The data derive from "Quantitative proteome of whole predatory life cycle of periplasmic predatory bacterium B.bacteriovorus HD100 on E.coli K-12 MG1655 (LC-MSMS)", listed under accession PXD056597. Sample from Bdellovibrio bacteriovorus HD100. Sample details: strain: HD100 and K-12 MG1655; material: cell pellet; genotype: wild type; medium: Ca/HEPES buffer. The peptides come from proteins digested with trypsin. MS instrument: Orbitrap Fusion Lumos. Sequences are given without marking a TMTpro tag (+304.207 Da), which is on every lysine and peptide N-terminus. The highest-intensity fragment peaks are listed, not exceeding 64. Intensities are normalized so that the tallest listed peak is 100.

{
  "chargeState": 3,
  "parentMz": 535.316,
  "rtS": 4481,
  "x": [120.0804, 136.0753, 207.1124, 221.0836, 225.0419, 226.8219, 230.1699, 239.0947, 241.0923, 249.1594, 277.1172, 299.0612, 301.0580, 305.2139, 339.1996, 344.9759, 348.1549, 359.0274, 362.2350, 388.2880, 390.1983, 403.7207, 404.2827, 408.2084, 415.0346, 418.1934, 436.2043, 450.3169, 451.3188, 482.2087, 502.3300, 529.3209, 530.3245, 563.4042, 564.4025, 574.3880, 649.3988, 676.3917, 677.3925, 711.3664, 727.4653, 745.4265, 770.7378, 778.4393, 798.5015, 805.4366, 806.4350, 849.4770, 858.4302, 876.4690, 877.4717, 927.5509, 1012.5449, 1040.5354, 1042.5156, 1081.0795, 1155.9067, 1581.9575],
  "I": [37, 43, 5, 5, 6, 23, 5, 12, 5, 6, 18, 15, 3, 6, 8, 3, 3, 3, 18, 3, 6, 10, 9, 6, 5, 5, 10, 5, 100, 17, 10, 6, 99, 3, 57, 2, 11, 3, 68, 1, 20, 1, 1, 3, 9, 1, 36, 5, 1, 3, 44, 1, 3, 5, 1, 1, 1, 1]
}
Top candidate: GPAFEAYLK [0.99]
Mods: only the fixed ones
Formula: C64[13C]14H120N12[15N]4O19
From protein: GTP pyrophosphokinase (Bd1570, Q6MMQ6)
Residues: 521-529
Precursor neutral mass: 1602.926 Da
Residues whose order the peaks leave open: P2-A3
Assigned peaks: 451.32 y1; 564.40 y2; 727.47 y3; 798.50 y4; 927.55 y5; 362.24 b1; 530.32 b3; 677.39 b4; 806.44 b5; 877.47 b6; 1040.54 b7; 502.33 a3; 649.40 a4; 778.44 a5; 849.48 a6; 1012.54 a7; 277.12 internal FE; 348.15 internal AFE; 120.08 imm F; 136.08 imm Y; 305.21 intact tag